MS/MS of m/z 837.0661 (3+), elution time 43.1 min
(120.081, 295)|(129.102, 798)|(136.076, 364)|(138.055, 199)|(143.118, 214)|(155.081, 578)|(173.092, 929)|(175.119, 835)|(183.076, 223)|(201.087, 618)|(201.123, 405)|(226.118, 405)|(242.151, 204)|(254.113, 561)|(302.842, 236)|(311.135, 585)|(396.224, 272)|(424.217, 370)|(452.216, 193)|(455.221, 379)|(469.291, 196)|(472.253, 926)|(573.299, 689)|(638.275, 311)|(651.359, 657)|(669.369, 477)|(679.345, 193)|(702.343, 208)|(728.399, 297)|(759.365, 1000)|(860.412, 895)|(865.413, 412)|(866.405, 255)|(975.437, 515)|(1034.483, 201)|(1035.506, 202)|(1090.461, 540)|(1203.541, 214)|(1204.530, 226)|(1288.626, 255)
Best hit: EAAGLARPPQEADLDDTGETPAER
Certainty: 99%
Mods: none | Elemental formula: C103H165N31O42 | Error: +1.4 ppm | Matched intensity: 70% | Backbone bonds with an ion: 12 of 23 | Neutral mass: 2508.176 Da | Order not shown by the fragments: E1-A2, A3-L5, A6-R7, P8-D13, P21-E23
Fragment assignments: {"a2": 173.092, "y1": 175.119, "b2-H2O": 183.076, "b2": 201.087, "internal PQ": 226.118, "internal AGL": 242.151, "b3-H2O": 254.113, "b4-H2O": 311.135, "b5-H2O": 424.217, "internal PPQE": 452.216, "y4-NH3": 455.221, "y4": 472.253, "y5": 573.299, "internal PPQEAD": 638.275, "b7-H2O": 651.359, "b7": 669.369, "y6": 702.343, "y7": 759.365, "y8": 860.412, "y9": 975.437, "y19^2": 1034.483, "y10": 1090.461, "y11": 1203.541, "b13-H2O": 1288.626}

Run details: Sample details: material: conidial surface peptides (trypsin shaving); medium: potato dextrose agar. Proteolytic enzyme: trypsin. Instrument used: Q Exactive HF.